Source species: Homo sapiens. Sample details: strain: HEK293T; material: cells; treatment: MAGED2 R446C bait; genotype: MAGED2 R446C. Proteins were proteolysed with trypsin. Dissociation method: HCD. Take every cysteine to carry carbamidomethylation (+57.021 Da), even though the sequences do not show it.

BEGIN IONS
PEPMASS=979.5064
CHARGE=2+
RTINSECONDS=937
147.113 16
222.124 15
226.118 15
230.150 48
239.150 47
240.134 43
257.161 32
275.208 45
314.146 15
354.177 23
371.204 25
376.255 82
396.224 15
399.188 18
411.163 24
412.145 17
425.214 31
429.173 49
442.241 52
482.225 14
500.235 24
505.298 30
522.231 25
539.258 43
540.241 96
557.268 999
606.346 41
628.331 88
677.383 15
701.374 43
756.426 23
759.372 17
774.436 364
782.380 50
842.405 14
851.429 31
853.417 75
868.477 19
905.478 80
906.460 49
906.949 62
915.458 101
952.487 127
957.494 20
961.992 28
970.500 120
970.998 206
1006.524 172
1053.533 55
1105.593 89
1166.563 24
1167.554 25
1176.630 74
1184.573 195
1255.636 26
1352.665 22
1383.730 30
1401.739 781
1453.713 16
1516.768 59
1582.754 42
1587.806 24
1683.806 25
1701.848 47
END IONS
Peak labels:
mz,ion
147.113,y1
226.118,internal PQ
230.150,internal TK
239.150,b2-H2O
240.134,b2-NH3
257.161,b2
275.208,y2
314.146,internal QNA
354.177,b3-NH3
371.204,b3
376.255,y3
396.224,internal PQAV
399.188,internal PATE
425.214,b4-NH3
429.173,internal QNAD
442.241,b4
500.235,internal PATET
505.298,y4
539.258,b5-H2O
540.241,b5-NH3
557.268,b5
606.346,y5
628.331,internal PATETK
677.383,y6
701.374,y13^2+
756.426,y7-H2O
774.436,y7
782.380,b7
842.405,b16^2+
851.429,y16^2+
853.417,b8
905.478,y8
906.460,b17^2+
906.949,y17-NH3^2+
915.458,y17^2+
952.487,b9
970.500,p-H2O^2+
970.998,p-NH3^2+
1006.524,y9
1053.533,b10
1105.593,y10
1166.563,b11-H2O
1167.554,b11-NH3
1176.630,y11
1184.573,b11
1352.665,b13
1383.730,y13-H2O
1401.739,y13
1453.713,b14
1516.768,y14
1582.754,b15
1587.806,y15
1683.806,b16
1701.848,y16
Best candidate: KQNADPQAVTMPATETKK (confidence 0.99)
Modifications: none; Monoisotopic mass: 1956.9939 Da; Precursor mass error: +2.2 ppm; Backbone bonds with an ion: 16 of 17; Protein's organism: Homo sapiens; Measured neutral mass: 1956.998 Da